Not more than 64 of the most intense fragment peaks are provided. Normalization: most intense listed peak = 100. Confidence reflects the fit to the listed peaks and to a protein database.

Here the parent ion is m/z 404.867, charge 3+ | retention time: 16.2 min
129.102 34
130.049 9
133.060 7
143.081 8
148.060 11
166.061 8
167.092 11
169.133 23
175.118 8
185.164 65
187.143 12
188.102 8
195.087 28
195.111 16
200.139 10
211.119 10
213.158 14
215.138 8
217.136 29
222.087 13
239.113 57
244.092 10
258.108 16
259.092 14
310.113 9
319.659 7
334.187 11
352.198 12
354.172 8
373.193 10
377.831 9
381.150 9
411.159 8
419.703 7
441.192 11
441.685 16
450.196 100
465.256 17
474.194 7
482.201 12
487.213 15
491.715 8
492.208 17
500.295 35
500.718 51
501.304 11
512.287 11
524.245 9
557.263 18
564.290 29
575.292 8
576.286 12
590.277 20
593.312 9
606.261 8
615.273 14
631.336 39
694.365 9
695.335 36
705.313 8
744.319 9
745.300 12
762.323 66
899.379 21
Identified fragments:
y1-H2O	130.049
y1	148.060
internal-HG-CO	167.092
a2	185.164
internal-IT-CO	187.143
internal-HG	195.087
internal-AK	200.139
internal-TH-CO	211.119
b2	213.158
internal-IT	215.138
b4-H2O++	217.136
internal-TH	239.113
internal-DQ	244.092
y2-H2O	258.108
y2-NH3	259.092
internal-HGD	310.113
internal-ITH-H2O	334.187
internal-ITH	352.198
internal-HGDA	381.150
internal-THGD	411.159
y8-H2O++	441.192
y8-NH3++	441.685
y8++	450.196
y9-H2O++	491.715
y9-NH3++	492.208
y9++	500.718
y10++	557.263
y5	590.277
b7	694.365
y6	705.313
y7-H2O	744.319
y7-NH3	745.300
y7	762.323
y8	899.379
Best hit: VITHGDAKDQE
How sure: near certain
Formula: C50H81N15O20
Share of listed intensity explained: 62%
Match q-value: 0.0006
Observed mass: 1211.579 Da
Specificity: one end was not made by the enzyme
Order not shown by the fragments: K8-Q10

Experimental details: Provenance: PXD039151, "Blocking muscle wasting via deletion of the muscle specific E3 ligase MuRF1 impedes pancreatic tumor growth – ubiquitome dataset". The material is from Mus musculus. Recorded for this sample: material: tibialis anterior muscle (pooled); extract: diGly (K-ε-GG) ubiquitin remnant peptide enrichment. Proteins were proteolysed with trypsin. Fragmentation: HCD; instrument: Orbitrap Fusion Lumos.